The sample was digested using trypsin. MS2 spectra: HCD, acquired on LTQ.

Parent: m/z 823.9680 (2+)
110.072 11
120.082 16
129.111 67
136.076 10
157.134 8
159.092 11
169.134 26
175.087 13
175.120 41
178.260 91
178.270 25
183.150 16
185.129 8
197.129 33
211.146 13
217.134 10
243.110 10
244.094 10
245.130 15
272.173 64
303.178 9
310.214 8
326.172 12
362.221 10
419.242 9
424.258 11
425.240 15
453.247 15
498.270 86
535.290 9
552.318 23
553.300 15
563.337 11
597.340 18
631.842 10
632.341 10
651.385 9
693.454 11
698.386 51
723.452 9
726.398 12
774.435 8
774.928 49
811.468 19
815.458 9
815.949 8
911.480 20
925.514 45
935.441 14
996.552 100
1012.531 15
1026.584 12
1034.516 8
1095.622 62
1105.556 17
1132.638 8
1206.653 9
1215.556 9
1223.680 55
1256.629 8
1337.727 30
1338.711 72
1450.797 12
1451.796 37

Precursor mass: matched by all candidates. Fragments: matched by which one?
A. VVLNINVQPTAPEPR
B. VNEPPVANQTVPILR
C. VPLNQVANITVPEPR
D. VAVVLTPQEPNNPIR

Choose C, VPLNQVANITVPEPR.

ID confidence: 0.99
Ions assigned:
a2	169.134
y1	175.120
internal PL-CO	183.150
b2	197.129
internal PL	211.146
internal NQ	243.110
y2	272.173
b3	310.214
internal VPE	326.172
b4	424.258
internal PLNQ	453.247
y4	498.270
b5-NH3	535.290
b5	552.318
y5	597.340
b6	651.385
y6	698.386
y14++	774.435
y7	811.468
precursor-NH3++	815.458
y8	925.514
y9	996.552
y10	1095.622
b11-NH3	1132.638
y11-NH3	1206.653
y11	1223.680
y12	1337.727
y13	1450.797